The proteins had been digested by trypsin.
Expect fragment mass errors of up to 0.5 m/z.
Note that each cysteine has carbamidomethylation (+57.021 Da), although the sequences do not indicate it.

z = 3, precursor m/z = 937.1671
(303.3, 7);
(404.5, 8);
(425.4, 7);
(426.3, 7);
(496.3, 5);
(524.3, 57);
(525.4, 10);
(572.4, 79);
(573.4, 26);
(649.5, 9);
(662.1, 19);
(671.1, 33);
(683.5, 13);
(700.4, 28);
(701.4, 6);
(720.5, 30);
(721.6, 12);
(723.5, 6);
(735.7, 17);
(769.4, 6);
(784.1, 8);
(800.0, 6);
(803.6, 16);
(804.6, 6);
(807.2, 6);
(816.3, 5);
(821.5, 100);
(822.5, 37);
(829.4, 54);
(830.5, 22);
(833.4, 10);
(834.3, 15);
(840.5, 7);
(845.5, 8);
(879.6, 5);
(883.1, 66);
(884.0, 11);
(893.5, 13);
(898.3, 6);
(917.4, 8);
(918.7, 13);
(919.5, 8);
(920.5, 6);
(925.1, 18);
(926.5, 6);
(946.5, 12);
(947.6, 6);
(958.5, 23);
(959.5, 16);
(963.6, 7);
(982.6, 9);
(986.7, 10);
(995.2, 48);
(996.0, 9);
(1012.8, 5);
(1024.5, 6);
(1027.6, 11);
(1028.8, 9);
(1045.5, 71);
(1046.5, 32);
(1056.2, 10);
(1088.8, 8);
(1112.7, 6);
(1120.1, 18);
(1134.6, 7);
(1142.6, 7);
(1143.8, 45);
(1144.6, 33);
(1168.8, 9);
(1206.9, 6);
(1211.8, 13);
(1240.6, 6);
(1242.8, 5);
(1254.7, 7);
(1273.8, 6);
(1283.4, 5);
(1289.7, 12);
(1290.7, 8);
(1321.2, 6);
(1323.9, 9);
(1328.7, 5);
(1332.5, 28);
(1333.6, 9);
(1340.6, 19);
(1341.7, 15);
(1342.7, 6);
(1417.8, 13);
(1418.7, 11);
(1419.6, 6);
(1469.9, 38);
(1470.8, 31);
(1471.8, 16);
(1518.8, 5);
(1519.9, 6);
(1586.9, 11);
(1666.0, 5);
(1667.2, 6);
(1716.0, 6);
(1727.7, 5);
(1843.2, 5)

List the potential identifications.
VPEVVPVTPPPVEEPVVSEEQPATGVK
Match confidence: 99%
Competing matches: nothing close

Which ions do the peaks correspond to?
303.3 (y3) | 425.4 (b4) | 496.3 (a5) | 524.3 (b5) | 525.4 (b5 isotope) | 572.4 (y6) | 573.4 (y6 isotope) | 662.1 (b13-H2O 2+ or y13-H2O 2+) | 671.1 (y13 2+ or b13 2+) | 700.4 (y7) | 701.4 (y7 isotope) | 720.5 (b7) | 721.6 (b7 isotope) | 735.7 (b14 2+ or y14 2+) | 784.1 (b15 2+) | 800.0 (y15 2+) | 821.5 (b8) | 822.5 (b8 isotope) | 829.4 (y8) | 830.5 (y8 isotope) | 833.4 (b16 2+) | 840.5 (y16-H2O 2+) | 883.1 (b17 2+) | 898.3 (y17 2+) | 926.5 (b18 2+) | 946.5 (y18 2+) | 958.5 (y9) | 959.5 (y9 isotope) | 995.2 (y19 2+) | 1045.5 (y10) | 1046.5 (y10 isotope) | 1112.7 (b11) | 1120.1 (b21 2+) | 1134.6 (y22-H2O 2+) | 1143.8 (y22 2+) | 1144.6 (y11) | 1211.8 (b12) | 1242.8 (y24 2+) | 1273.8 (b25-H2O 2+) | 1332.5 (b26 2+) | 1340.6 (y13 or b13) | 1469.9 (b14 or y14) | 1666.0 (b16) | 1667.2 (b16 isotope)